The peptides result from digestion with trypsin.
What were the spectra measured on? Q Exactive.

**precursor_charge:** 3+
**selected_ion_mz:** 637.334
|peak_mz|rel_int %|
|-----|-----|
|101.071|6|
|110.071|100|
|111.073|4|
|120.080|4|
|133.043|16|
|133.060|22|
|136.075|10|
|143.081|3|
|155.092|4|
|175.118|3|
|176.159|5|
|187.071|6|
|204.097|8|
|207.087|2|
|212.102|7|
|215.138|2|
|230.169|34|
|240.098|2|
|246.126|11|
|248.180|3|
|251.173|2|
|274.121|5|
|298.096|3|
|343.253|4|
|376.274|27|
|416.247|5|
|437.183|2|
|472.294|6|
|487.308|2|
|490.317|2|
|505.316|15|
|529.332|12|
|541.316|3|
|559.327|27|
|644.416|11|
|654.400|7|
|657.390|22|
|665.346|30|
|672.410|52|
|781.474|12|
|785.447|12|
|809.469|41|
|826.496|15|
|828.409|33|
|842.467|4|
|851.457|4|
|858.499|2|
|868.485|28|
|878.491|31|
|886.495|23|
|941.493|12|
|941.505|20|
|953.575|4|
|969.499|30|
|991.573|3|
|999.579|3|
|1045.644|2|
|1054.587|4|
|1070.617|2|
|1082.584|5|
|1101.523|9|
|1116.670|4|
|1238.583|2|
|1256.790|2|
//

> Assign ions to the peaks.
376.27: y_1 +K[TMT6plex] | 505.32: y_2 +E | 665.35: y_3 +C[Carbamidomethyl] | 828.41: y_4 +Y | 941.49: y_5 +L | 1101.52: y_6 +C[Carbamidomethyl] | 1238.58: y_7 +H | 343.25: b_1 +[TMT6plex]-L | 472.29: b_2 +E | 559.33: b_3 +S | 672.41: b_4 +L | 809.47: b_5 +H | 969.50: b_6 +C[Carbamidomethyl] | 1082.58: b_7 +L | 487.31: y_2-H2O | 541.32: b_3-H2O | 654.40: b_4-H2O | 644.42: a_4 | 781.47: a_5 | 941.51: a_6 | 1054.59: a_7 | 246.13: int(C[Carbamidomethyl]L-CO) | 274.12: int(C[Carbamidomethyl]L) | 298.10: int(HC[Carbamidomethyl]) | 437.18: int(C[Carbamidomethyl]LY) | 110.07: imm(H) | 133.04: imm(C(cam)) | 136.08: imm(Y) | 230.17: intact tag | 111.07: imm(H) isotope

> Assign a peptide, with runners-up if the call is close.
[TMT6plex]-LESLHC[Carbamidomethyl]LYC[Carbamidomethyl]EK[TMT6plex]
Reliability: 99%
Could also be: nothing close